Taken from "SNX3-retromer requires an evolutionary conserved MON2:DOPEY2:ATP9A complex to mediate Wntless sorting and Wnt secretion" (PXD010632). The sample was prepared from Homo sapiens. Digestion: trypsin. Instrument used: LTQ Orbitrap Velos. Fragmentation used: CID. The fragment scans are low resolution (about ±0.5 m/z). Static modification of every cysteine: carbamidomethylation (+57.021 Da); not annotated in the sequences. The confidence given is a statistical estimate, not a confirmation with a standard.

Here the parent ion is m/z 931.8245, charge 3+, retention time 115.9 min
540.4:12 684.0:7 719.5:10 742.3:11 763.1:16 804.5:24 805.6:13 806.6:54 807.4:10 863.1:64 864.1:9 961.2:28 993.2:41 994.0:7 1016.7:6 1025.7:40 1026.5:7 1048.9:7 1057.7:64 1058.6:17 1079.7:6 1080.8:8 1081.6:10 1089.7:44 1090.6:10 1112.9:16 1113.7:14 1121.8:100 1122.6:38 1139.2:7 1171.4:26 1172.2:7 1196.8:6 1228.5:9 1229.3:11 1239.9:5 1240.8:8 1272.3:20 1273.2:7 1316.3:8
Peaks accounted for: 804.5 = y8, 1079.7 = y10, 540.4 = y10^2, 684.0 = y13^2, 719.5 = y14^2, 763.1 = y15^2, 806.6 = y16^2, 863.1 = y17^2, 993.2 = y19^2, 1057.7 = y20^2, 1121.8 = y21^2, 1171.4 = y22^2, 1272.3 = y24^2, 1229.3 = b23^2, 1112.9 = y21-H2O^2, 805.6 = y8 iso1
Peptide: YSSDVQEM[+15.9949]ILSSATADR[+6.0201]IPIAVSGVR[+6.0201]
Estimated confidence: 99%
Monoisotopic mass: 2792.4417 Da; Precursor mass error: +3.6 ppm; Matched intensity: 60%; Source protein: Stalled ribosome sensor GCN1 (GCN1, Q92616); Location: 2505-2530; Order not fixed by the main ion series: Y1-S2, S3-D4, M8-I9, T14-D16, R17-I18, P19-S23, G24-R26